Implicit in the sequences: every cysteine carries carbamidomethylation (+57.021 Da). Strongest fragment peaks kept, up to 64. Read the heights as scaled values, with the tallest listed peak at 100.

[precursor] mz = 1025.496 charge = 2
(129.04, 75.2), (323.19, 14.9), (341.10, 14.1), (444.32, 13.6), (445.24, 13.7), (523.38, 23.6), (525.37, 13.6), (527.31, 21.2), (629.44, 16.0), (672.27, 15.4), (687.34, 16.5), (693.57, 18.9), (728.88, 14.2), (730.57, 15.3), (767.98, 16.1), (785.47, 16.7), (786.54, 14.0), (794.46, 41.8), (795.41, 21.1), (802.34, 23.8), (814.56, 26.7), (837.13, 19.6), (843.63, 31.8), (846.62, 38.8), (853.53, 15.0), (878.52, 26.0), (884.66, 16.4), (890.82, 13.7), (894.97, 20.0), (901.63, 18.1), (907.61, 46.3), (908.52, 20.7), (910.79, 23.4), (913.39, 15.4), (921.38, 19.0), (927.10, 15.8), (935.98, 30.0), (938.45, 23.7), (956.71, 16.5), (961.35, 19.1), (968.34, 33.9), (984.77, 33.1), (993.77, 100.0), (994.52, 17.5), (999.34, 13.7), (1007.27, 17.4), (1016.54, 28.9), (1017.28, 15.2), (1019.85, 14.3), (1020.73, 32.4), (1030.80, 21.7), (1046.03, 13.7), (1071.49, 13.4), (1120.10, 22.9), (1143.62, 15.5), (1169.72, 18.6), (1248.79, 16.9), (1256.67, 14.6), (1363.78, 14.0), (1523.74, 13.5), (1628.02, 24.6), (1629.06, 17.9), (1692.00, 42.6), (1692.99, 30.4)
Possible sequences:
* DDKPACDEVIITGLGM(+15.99)ATK (prob. 0.99)
Modifications: oxidation on M16
Calculated mass: 2048.9758 Da
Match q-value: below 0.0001
From protein: Alba 2 (TGME49_218820, A0A125YFQ8)
Location: 58-76
Taxon: Toxoplasma gondii
Observed mass: 2048.977 Da
Annotated peaks:
(129.04, 75.2) = y_1-H2O+, (323.19, 14.9) = unassigned, (341.10, 14.1) = b_3-H2O+, (444.32, 13.6) = unassigned, (445.24, 13.7) = unassigned, (523.38, 23.6) = y_5+, (525.37, 13.6) = unassigned, (527.31, 21.2) = b_5+, (629.44, 16.0) = unassigned, (672.27, 15.4) = unassigned, (687.34, 16.5) = b_6+, (693.57, 18.9) = y_7+, (728.88, 14.2) = unassigned, (730.57, 15.3) = unassigned, (767.98, 16.1) = unassigned, (785.47, 16.7) = b_7-NH3+, (786.54, 14.0) = unassigned, (794.46, 41.8) = y_8+, (795.41, 21.1) = y_8+ isotope, (802.34, 23.8) = b_7+, (814.56, 26.7) = unassigned, (837.13, 19.6) = unassigned, (843.63, 31.8) = unassigned, (846.62, 38.8) = y_16++, (853.53, 15.0) = unassigned, (878.52, 26.0) = unassigned, (884.66, 16.4) = unassigned, (890.82, 13.7) = unassigned, (894.97, 20.0) = unassigned, (901.63, 18.1) = unassigned, (907.61, 46.3) = y_9+, (908.52, 20.7) = y_9+ isotope, (910.79, 23.4) = y_17++, (913.39, 15.4) = b_8-H2O+, (921.38, 19.0) = unassigned, (927.10, 15.8) = unassigned, (935.98, 30.0) = unassigned, (938.45, 23.7) = unassigned, (956.71, 16.5) = unassigned, (961.35, 19.1) = unassigned, (968.34, 33.9) = y_18++, (984.77, 33.1) = unassigned, (993.77, 100.0) = unassigned, (994.52, 17.5) = unassigned, (999.34, 13.7) = unassigned, (1007.27, 17.4) = unassigned, (1016.54, 28.9) = parent-H2O++, (1017.28, 15.2) = unassigned, (1019.85, 14.3) = unassigned, (1020.73, 32.4) = y_10+, (1030.80, 21.7) = unassigned, (1046.03, 13.7) = unassigned, (1071.49, 13.4) = unassigned, (1120.10, 22.9) = unassigned, (1143.62, 15.5) = b_10+, (1169.72, 18.6) = unassigned, (1248.79, 16.9) = y_12+, (1256.67, 14.6) = b_11+, (1363.78, 14.0) = y_13+, (1523.74, 13.5) = y_14+, (1628.02, 24.6) = unassigned, (1629.06, 17.9) = unassigned, (1692.00, 42.6) = y_16+, (1692.99, 30.4) = y_16+ isotope

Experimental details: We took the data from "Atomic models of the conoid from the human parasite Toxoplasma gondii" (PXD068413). The sample was taken from Toxoplasma gondii. Digest: trypsin. Measurements were performed with Orbitrap Eclipse as the instrument. Fragments were measured at unit resolution, so match them within 0.5 m/z.